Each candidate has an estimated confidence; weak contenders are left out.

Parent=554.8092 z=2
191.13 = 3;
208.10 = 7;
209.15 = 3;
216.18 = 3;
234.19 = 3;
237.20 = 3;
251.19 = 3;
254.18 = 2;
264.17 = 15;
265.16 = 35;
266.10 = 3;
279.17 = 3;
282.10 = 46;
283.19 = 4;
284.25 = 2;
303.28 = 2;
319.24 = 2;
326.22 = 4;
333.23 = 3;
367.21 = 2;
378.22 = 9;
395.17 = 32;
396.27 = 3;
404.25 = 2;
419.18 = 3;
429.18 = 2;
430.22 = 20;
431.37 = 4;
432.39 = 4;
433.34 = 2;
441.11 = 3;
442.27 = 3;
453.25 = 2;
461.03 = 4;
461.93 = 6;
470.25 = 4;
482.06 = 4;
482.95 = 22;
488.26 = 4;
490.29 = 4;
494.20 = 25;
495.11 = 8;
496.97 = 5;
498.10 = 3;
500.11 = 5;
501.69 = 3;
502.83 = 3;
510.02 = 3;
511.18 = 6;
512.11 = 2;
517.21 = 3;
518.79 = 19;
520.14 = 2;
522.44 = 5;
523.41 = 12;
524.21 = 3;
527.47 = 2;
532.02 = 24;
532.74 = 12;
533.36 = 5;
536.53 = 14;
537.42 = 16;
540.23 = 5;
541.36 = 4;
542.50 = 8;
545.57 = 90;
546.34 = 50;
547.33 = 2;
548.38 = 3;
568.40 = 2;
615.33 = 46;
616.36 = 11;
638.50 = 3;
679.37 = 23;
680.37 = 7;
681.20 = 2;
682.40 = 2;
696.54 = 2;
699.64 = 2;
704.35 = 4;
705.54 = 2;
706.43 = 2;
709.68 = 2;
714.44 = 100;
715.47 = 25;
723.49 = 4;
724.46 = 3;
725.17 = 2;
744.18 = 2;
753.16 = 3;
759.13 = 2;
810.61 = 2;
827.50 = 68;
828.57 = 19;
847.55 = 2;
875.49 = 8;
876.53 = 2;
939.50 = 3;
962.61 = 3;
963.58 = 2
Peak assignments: [(234.19, "y2"), (254.18, "a2"), (264.17, "b2-H2O"), (282.10, "b2"), (333.23, "y3"), (367.21, "a3"), (395.17, "b3"), (396.27, "b3 M+1"), (430.22, "y4"), (431.37, "y4 M+1"), (482.95, "y9++"), (494.20, "b4"), (495.11, "b4 M+1"), (533.36, "b5-H2O"), (545.57, "precursor-H2O++"), (615.33, "y6"), (616.36, "y6 M+1"), (679.37, "b6"), (680.37, "b6 M+1"), (714.44, "y7"), (715.47, "y7 M+1"), (827.50, "y8"), (828.57, "y8 M+1"), (875.49, "b8"), (876.53, "b8 M+1")]
Suggested sequence: (+57.02)-SHIVGQPVSK (low, 40%) / SH(+57.02)IVGQPVSK (very low, 30%)
Precursor neutral mass: 1107.604 Da

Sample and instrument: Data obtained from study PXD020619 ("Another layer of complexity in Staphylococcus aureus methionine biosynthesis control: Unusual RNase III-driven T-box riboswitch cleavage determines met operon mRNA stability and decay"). In terms of species, the sample is from Staphylococcus aureus subsp. aureus str. Newman. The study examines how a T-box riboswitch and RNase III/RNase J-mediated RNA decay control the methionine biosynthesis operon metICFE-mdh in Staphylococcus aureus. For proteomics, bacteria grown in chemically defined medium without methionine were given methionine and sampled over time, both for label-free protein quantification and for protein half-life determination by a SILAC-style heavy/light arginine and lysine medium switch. Experimental condition: strain: Newman; material: cells; medium: chemically defined medium without methionine; treatment: methionine addition after methionine deprivation; dose: 10 mM methionine; time: 240 min after methionine addition; method: Orbitrap Elite, label-free. The proteins were cleaved with trypsin. These are CID spectra. Low-resolution MS/MS; allow 0.5 m/z on fragment masses.